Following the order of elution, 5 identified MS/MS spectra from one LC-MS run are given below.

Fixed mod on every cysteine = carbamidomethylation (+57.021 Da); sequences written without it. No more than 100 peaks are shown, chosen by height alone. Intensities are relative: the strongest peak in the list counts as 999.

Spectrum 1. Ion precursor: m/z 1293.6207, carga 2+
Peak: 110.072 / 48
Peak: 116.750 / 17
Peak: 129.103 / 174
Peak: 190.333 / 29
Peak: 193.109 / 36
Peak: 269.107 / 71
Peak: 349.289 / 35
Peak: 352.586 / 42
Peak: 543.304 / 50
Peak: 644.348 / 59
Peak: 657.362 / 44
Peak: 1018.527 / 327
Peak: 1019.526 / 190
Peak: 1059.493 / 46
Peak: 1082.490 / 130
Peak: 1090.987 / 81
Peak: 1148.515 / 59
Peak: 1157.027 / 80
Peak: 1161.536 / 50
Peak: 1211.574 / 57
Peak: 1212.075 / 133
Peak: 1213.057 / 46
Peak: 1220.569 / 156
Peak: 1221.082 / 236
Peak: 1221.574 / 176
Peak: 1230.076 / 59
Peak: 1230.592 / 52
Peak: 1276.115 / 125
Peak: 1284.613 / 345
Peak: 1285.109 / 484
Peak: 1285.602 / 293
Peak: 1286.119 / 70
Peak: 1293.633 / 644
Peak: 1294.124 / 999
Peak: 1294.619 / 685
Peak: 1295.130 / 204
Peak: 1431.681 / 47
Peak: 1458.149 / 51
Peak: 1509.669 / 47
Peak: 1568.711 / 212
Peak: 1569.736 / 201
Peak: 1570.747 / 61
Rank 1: LKEQSIFGDHRDEEEETHMKK 0.90
Backbone bonds with an ion: 6 of 20
Assigned peaks:
543.304  y4
644.348  y5
1431.681  y11
1568.711  y12
1018.527  b9
1090.987  b18²⁺
1220.569  b20²⁺
129.103  y1-H2O
1082.490  b18-NH3²⁺
1211.574  b20-H2O²⁺
1284.613  prec-H2O²⁺
269.107  int. HM
110.072  imm(H)
1019.526  b9 M+1
1212.075  b20-H2O²⁺ M+1
1285.109  prec-H2O²⁺ M+1
1285.602  prec-H2O²⁺ M+2

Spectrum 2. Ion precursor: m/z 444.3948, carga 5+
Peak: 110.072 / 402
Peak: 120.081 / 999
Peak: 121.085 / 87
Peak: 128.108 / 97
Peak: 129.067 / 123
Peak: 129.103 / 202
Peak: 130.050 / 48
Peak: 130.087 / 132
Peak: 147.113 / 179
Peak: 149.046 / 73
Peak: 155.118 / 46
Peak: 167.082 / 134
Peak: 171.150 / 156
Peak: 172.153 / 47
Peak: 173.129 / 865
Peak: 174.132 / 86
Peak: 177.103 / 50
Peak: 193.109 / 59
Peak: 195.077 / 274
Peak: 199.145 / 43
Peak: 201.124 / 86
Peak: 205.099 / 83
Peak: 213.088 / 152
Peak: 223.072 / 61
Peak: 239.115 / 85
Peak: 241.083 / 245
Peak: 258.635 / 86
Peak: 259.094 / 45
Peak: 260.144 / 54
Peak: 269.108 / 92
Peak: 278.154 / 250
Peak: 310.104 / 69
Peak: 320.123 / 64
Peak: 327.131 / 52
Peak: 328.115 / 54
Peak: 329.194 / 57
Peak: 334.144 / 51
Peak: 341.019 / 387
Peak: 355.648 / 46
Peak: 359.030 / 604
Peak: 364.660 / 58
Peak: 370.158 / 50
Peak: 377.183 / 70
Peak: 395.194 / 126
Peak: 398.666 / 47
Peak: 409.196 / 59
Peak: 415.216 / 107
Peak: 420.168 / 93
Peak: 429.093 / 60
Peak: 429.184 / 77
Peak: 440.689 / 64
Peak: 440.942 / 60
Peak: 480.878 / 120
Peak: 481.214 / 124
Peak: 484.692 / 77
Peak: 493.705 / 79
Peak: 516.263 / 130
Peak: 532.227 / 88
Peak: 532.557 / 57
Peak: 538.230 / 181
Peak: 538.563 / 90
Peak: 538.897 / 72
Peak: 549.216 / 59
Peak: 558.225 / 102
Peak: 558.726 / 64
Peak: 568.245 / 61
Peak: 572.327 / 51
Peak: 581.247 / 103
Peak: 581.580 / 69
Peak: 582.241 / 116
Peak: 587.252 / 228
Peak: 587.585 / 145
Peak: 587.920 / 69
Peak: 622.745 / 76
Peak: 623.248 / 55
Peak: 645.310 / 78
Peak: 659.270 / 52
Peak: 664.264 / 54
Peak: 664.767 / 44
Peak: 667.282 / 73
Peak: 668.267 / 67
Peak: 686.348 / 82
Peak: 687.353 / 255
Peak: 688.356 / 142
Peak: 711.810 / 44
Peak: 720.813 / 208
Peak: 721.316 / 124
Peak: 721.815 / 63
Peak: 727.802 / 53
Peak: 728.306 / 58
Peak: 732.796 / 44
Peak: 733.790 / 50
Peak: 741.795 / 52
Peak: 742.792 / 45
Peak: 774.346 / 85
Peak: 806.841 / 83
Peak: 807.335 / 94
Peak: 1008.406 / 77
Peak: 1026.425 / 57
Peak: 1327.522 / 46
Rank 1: EQ[+0.9840]SIFGDHRDEEEETHMK 0.90; else EQSIFGDHRDEEEETHMK isolated at M+1 0.10
Backbone bonds with an ion: 10 of 17
Assigned peaks for the leading candidate:
147.113  y1
278.154  y2
415.216  y3
516.263  y4
258.635  y4²⁺
645.310  y5
774.346  y6
720.813  y11²⁺
480.878  y11³⁺
806.841  y13²⁺
538.230  y13³⁺
587.252  y14³⁺
259.094  b2
129.103  y1-H2O
130.087  y1-NH3
260.144  y2-H2O
711.810  y11-H2O²⁺
241.083  b2-H2O
328.115  b3-H2O
320.123  int. FGD
370.158  int. THM
409.196  int. DHR
110.072  imm(H)
120.081  imm(F)
121.085  imm(F) M+1
481.214  y11³⁺ M+1
538.563  y13³⁺ M+1
538.897  y13³⁺ M+2
587.585  y14³⁺ M+1
587.920  y14³⁺ M+2
721.316  y11²⁺ M+1
721.815  y11²⁺ M+2

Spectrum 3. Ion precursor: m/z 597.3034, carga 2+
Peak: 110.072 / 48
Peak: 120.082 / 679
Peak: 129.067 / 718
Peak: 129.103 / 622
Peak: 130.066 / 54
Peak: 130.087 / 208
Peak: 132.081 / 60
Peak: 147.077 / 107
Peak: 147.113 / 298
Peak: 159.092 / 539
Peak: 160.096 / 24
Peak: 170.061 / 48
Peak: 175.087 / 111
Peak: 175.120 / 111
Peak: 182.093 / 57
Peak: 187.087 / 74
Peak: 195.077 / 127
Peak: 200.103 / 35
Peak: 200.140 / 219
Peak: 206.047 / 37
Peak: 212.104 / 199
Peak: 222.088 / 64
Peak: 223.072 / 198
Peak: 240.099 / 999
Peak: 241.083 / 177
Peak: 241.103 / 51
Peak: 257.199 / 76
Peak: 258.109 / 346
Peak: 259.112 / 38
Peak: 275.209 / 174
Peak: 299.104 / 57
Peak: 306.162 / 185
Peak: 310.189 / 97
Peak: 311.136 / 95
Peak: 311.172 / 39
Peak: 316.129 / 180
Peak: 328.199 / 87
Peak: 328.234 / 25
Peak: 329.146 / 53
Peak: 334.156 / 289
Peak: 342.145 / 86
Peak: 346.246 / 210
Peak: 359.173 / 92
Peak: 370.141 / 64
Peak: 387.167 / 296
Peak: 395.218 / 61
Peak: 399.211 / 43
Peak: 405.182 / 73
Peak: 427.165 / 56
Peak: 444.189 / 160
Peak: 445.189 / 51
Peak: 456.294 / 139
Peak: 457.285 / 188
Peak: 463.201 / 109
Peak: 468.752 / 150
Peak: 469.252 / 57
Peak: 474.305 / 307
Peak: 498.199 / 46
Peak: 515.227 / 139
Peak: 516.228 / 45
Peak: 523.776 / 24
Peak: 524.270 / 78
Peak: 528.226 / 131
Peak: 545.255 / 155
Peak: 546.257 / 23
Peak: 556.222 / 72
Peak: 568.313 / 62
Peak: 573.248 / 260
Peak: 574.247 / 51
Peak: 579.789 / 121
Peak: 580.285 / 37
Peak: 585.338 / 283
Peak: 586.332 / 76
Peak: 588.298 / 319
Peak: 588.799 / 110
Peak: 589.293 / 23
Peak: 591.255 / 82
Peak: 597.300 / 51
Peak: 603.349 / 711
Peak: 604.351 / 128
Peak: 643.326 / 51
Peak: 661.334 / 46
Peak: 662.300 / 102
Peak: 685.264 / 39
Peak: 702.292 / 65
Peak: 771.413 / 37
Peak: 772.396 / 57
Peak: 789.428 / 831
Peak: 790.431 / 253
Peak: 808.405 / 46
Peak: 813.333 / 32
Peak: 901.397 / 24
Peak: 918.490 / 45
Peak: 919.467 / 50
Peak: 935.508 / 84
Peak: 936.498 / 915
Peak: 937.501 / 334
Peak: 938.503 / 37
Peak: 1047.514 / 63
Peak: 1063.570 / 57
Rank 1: EQFWEQAKK 0.99
Backbone bonds with an ion: 7 of 8
Assigned peaks:
147.113  y1
275.209  y2
346.246  y3
474.305  y4
603.349  y5
789.428  y6
395.218  y6²⁺
936.498  y7
468.752  y7²⁺
258.109  b2
405.182  b3
591.255  b4
129.103  y1-H2O
130.087  y1-NH3
257.199  y2-H2O
328.234  y3-H2O
456.294  y4-H2O
585.338  y5-H2O
771.413  y6-H2O
772.396  y6-NH3
918.490  y7-H2O
919.467  y7-NH3
523.776  y8-H2O²⁺
524.270  y8-NH3²⁺
240.099  b2-H2O
241.083  b2-NH3
387.167  b3-H2O
573.248  b4-H2O
702.292  b5-H2O
588.298  prec-H2O²⁺
597.300  prec²⁺
200.103  int. QA
200.140  int. AK
306.162  int. FW-CO
311.136  int. EQA-H2O
316.129  int. WE
328.199  int. QAK
329.146  int. EQA
334.156  int. FW
444.189  int. WEQ
445.189  int. FWE-H2O
463.201  int. FWE
515.227  int. WEQA
120.082  imm(F)
159.092  imm(W)
160.096  imm(W) M+1
241.103  b2-H2O M+1
259.112  b2 M+1
469.252  y7²⁺ M+1
516.228  int. WEQA M+1
574.247  b4-H2O M+1
588.799  prec-H2O²⁺ M+1
604.351  y5 M+1
790.431  y6 M+1
937.501  y7 M+1
938.503  y7 M+2

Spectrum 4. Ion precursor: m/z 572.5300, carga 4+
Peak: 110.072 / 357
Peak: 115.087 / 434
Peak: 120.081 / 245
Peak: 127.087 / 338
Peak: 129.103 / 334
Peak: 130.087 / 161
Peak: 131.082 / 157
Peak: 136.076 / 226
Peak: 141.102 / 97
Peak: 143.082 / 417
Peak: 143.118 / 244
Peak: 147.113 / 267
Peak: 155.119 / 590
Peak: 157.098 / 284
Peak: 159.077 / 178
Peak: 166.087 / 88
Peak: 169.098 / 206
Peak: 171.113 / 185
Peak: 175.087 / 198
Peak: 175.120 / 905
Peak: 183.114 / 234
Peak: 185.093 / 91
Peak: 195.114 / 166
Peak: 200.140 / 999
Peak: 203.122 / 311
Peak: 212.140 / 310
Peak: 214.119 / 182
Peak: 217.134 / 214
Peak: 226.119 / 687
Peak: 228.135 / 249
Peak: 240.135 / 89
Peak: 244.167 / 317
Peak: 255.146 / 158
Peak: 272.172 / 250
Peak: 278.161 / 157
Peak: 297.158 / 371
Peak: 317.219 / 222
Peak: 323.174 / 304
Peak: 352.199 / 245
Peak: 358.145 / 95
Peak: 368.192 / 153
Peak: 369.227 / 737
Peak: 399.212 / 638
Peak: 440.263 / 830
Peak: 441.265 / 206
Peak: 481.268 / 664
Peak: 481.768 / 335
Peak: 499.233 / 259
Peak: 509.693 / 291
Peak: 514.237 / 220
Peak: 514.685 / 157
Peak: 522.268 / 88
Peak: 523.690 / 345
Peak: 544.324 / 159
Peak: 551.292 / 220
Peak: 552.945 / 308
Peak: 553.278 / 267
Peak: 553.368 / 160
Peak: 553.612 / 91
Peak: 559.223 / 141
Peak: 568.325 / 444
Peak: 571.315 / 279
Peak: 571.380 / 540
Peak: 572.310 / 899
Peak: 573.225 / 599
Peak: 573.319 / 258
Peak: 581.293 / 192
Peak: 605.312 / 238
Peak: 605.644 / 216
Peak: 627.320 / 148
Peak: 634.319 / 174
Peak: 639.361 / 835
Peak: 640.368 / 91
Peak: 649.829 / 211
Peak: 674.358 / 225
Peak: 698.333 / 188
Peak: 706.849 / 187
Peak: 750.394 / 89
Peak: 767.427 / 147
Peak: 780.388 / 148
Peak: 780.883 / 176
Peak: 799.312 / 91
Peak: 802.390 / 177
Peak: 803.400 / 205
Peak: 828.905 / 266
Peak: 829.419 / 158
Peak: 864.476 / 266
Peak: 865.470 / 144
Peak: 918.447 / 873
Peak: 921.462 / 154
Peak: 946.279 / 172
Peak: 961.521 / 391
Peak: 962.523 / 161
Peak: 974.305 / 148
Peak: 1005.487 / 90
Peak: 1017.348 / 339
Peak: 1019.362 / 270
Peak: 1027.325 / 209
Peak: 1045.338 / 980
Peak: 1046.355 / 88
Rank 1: AAAPQAWAGPM[+15.9949]EEPPQAQAPPR 0.99
Backbone bonds with an ion: 12 of 21
Assigned peaks:
175.120  y1
272.172  y2
369.227  y3
440.263  y4
568.325  y5
639.361  y6
767.427  y7
864.476  y8
961.521  y9
481.268  y9²⁺
143.082  b2
214.119  b3
921.462  b10
255.146  y2-NH3
352.199  y3-NH3
551.292  y5-NH3
750.394  y7-NH3
115.087  a2
226.119  int. AGP
240.135  int. AAP
297.158  int. APQ
323.174  int. PPQ
368.192  int. AAPQ
522.268  int. PPQAQ
441.265  y4 M+1
481.768  y9²⁺ M+1
640.368  y6 M+1
962.523  y9 M+1

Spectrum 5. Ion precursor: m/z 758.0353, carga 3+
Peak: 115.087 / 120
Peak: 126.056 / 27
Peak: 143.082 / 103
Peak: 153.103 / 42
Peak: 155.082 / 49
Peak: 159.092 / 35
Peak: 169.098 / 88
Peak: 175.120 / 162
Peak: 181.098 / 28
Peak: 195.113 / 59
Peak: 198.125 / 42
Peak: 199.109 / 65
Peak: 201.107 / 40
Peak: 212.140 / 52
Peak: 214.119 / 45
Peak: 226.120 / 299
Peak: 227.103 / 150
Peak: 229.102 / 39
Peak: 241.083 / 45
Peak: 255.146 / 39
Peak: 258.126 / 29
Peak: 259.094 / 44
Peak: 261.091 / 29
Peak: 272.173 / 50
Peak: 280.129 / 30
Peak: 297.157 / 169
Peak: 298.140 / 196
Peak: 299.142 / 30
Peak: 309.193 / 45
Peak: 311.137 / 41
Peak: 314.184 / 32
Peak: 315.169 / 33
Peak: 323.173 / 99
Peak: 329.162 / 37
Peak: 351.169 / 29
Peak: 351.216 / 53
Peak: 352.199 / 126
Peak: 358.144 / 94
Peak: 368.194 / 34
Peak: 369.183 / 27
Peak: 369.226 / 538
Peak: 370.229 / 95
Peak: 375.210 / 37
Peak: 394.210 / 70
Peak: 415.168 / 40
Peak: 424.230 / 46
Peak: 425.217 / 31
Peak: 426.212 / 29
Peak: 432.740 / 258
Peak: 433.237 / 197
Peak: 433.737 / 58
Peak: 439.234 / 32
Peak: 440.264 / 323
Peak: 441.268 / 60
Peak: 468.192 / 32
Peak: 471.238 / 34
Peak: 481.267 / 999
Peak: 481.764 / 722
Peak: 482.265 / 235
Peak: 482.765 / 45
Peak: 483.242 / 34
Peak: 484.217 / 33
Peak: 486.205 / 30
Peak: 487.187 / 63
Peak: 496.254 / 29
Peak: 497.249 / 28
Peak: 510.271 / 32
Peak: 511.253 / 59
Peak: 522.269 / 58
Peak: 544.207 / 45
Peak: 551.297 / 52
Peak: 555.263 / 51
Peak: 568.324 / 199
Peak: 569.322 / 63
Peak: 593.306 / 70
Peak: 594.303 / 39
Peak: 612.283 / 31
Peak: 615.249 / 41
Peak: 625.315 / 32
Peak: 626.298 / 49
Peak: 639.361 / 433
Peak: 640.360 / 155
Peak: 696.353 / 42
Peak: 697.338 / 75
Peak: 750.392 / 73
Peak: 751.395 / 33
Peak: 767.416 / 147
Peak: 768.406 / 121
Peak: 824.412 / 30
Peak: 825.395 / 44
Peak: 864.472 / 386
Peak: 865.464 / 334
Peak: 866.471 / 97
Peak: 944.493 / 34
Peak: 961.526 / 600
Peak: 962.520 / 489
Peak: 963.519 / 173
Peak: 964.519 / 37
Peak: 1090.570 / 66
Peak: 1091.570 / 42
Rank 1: AAAPQ[+0.9840]AWAGPMEEPPQAQAPPR 0.95
Backbone bonds with an ion: 15 of 21
Assigned peaks:
175.120  y1
272.173  y2
369.226  y3
440.264  y4
568.324  y5
639.361  y6
767.416  y7
864.472  y8
432.740  y8²⁺
961.526  y9
481.267  y9²⁺
1090.570  y10
143.082  b2
214.119  b3
511.253  b6
697.338  b7
825.395  b9
255.146  y2-NH3
351.216  y3-H2O
352.199  y3-NH3
551.297  y5-NH3
750.392  y7-NH3
424.230  y8-NH3²⁺
944.493  y9-NH3
115.087  a2
155.082  int. GP
169.098  int. AP
195.113  int. PP
198.125  int. PQ-CO
199.109  int. PQ[+0.9840]-CO
201.107  int. PM-CO
226.120  int. PQ
227.103  int. PQ[+0.9840]
229.102  int. PM
241.083  int. EE-H2O
258.126  int. AW
259.094  int. EE
261.091  int. ME
297.157  int. PQA
298.140  int. APQ[+0.9840]
323.173  int. PPQ
329.162  int. AWA
358.144  int. PME
368.194  int. AQAP
394.210  int. PPQA
415.168  int. GPME
425.217  int. PQAQ
487.187  int. PMEE
496.254  int. PQAQA
522.269  int. PPQAQ
555.263  int. PQ[+0.9840]AWA
593.306  int. PPQAQA
612.283  int. PQ[+0.9840]AWAG
159.092  imm(W)
299.142  int. APQ[+0.9840] M+1
370.229  y3 M+1
433.237  y8²⁺ M+1
433.737  y8²⁺ M+2
441.268  y4 M+1
640.360  y6 M+1
751.395  y7-NH3 M+1
962.520  y9 M+1
963.519  y9 M+2
964.519  y9 M+3
1091.570  y10 M+1

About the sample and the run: The sample was sourced from Homo sapiens. Cleaved with trypsin. Ion dissociation was performed by HCD.